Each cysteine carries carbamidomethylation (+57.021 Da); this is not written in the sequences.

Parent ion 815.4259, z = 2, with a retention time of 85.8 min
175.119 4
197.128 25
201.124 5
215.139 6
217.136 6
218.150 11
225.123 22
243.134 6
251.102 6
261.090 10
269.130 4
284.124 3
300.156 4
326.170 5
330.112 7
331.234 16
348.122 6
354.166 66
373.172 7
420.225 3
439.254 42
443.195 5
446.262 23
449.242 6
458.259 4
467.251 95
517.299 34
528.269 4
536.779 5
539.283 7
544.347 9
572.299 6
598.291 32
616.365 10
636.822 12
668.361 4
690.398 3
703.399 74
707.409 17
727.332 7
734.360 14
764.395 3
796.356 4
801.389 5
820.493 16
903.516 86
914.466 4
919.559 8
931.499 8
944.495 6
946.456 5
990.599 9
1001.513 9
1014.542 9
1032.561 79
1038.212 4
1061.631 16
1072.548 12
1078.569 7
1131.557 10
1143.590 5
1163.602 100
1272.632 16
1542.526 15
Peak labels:
  218.150 y2 +AK
  331.234 y3 +L
  446.262 y4 +D
  517.299 y5 +A
  616.365 y6 +V
  703.399 y7 +S
  903.516 y9 +SI
  1032.561 y10 +E
  1163.602 y11 +M
  225.123 b2 +(-17.03)-QI
  354.166 b3 +E
  467.251 b4 +I
  598.291 b5 +M
  727.332 b6 +E
  201.124 y2-NH3
  1014.542 y10-H2O
  449.242 b4-H2O
  796.356 b7-H2O
  197.128 a2
  326.170 a3
  439.254 a4
  215.139 internal IE-CO
  243.134 internal IE
  261.090 internal ME
  300.156 internal ADL
  330.112 internal MES-H2O
  348.122 internal MES
  373.172 internal SVAD
Proposed sequence: (-17.03)-QIEIMESISVADLAK
Posterior probability: 99%
Also possible: none
Chemical formula: C71H120N16O25S
Calculated monoisotopic mass: 1628.8331 Da
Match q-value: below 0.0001
Source protein: Translation initiation factor IF-2 (infB, A0AAE6IRQ9)
Protein positions: 301-315
Neutral mass: 1628.837 Da
Probable co-eluting peptide: ANSGHPGLPLGAAELAAVLYGNILK, charge 3, m/z 816.12; its peaks: y5 544.347, y6 707.409, b8 734.360, y7 820.493, y8 919.559, b10 944.495, y9 990.599, b11 1001.513, y10 1061.631, b12 1072.548, b13 1143.590, b14 1272.632

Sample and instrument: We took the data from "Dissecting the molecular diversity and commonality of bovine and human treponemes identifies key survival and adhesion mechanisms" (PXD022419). Sample details: organism: Treponema phagedenis; material: cell pellet. Proteins were subjected to digestion with trypsin. MS/MS acquired on Q Exactive.